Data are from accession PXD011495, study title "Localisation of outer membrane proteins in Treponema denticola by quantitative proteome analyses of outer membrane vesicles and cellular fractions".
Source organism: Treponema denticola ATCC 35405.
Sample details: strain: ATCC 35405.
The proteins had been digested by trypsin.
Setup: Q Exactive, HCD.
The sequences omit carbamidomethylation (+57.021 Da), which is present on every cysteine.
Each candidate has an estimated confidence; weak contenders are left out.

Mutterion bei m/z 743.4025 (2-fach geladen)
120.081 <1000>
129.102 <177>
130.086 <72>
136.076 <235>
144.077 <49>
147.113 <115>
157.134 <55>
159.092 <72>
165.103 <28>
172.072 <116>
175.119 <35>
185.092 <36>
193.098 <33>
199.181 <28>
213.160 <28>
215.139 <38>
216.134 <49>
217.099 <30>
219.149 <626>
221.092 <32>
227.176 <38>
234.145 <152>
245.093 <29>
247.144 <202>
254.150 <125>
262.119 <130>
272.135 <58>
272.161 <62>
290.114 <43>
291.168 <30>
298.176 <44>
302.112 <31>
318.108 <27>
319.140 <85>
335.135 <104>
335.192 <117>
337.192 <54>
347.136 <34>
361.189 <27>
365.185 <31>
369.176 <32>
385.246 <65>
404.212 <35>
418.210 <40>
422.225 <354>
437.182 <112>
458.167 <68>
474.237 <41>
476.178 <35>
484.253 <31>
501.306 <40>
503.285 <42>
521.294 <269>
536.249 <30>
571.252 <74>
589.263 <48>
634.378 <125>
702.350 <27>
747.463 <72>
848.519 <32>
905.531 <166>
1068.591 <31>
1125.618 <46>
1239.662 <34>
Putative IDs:
  VFNGYGTLIVSTSK [very strong]
PTMs: none
Calculated monoisotopic mass: 1484.7875 Da
Intensity explained: 80%
Bond coverage: 11 of 13
Organism: Treponema denticola
Neutral mass: 1484.790 Da
Ions assigned: 120.081 = imm F, 129.102 = y1-18, 130.086 = y1-17, 136.076 = imm Y, 144.077 = internal NG-28, 147.113 = y1, 172.072 = internal NG, 193.098 = internal GY-28, 199.181 = internal LI-28, 213.160 = internal IV, 215.139 = internal TL, 216.134 = y2-18, 219.149 = a2, 221.092 = internal GY, 227.176 = internal LI, 234.145 = y2, 247.144 = b2, 254.150 = internal GTL-18, 262.119 = internal FN, 272.161 = internal GTL, 319.140 = internal FNG, 335.135 = internal NGY, 335.192 = y3, 361.189 = b3, 385.246 = internal GTLI, 404.212 = y4-18, 418.210 = b4, 422.225 = y4, 503.285 = y5-18, 521.294 = y5, 634.378 = y6, 747.463 = y7, 905.531 = y9, 1068.591 = y10, 1125.618 = y11, 1239.662 = y12